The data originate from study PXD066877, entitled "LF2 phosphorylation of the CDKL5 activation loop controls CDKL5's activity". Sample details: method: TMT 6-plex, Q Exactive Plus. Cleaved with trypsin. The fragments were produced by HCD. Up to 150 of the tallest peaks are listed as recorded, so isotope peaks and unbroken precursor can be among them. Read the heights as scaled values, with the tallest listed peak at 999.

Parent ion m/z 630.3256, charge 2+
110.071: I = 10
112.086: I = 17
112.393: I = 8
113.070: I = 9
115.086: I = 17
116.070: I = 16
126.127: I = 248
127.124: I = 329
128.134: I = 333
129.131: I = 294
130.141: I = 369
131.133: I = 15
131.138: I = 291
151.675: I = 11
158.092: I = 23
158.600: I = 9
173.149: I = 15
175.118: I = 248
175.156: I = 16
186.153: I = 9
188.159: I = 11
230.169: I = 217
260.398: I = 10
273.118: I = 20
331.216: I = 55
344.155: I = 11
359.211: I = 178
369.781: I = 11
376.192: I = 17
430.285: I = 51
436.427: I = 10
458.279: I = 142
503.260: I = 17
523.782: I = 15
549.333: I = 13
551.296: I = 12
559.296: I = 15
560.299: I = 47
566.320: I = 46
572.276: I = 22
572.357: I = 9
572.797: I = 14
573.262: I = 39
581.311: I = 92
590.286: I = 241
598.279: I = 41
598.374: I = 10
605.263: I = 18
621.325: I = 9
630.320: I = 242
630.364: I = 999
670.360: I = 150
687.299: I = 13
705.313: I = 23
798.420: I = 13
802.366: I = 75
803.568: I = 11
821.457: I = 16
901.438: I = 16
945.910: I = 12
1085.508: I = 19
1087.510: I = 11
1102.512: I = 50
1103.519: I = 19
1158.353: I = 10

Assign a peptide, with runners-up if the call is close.
(tmt)-EVPDQTADR
Assignment confidence: 99%

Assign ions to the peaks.
130.141: reporter ion, 128.134: reporter ion, 127.124: reporter ion, 129.131: reporter ion, 131.138: reporter ion, 126.127: reporter ion, 175.118: y1, 630.320: p++, 590.286: y5, 230.169: whole tag, 359.211: b1, 670.360: b4, 458.279: b2, 802.366: y7, 331.216: a1, 430.285: a2, 573.262: y5-NH3, 705.313: y6, 158.092: y1-NH3, 572.276: y5-H2O, 273.118: y2-NH3, 112.086: imm R-NH3, 901.438: y8, 131.133: reporter ion, 798.420: b5, 687.299: y6-H2O, 344.155: y3-NH3

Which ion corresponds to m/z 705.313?
Ion y6 is the peak at m/z 705.313: the last 6 residues (DQTADR), charge 1+.

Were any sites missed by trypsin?
None.

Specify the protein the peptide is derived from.
Intraflagellar transport protein 81 (IFT81, Q68RJ5), residues 56 to 64.